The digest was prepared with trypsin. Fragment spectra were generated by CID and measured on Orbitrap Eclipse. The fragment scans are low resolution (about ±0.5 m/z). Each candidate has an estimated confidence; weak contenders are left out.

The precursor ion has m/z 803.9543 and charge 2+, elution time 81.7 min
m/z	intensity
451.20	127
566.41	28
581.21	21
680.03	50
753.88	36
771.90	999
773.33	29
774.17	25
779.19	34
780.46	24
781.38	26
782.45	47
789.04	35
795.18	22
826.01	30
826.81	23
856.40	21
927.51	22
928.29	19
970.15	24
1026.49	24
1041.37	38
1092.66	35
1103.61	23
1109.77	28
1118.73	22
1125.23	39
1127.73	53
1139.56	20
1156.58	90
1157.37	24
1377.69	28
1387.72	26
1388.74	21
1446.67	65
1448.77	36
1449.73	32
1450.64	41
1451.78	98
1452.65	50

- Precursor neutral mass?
  Applying (m/z − 1.00728) × 2 yields 1605.894 Da.

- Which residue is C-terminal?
  K, that is, lysine.

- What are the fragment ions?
  451.20 y1; 566.41 y2; 927.51 y5; 1026.49 y6; 581.21 b2; 781.38 b4; 1041.37 b6; 1156.58 b7

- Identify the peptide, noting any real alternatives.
  * [+304.2071]-EM[+15.9949]VTFLDK[+304.2071] | 99%

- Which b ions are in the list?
  b2, b4, b6 and b7.

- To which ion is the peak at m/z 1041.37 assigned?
  That peak, m/z 1041.37, is b6: the first 6 residues (EMVTFL), charge 1+.

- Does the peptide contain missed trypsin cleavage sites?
  Missed sites: 0.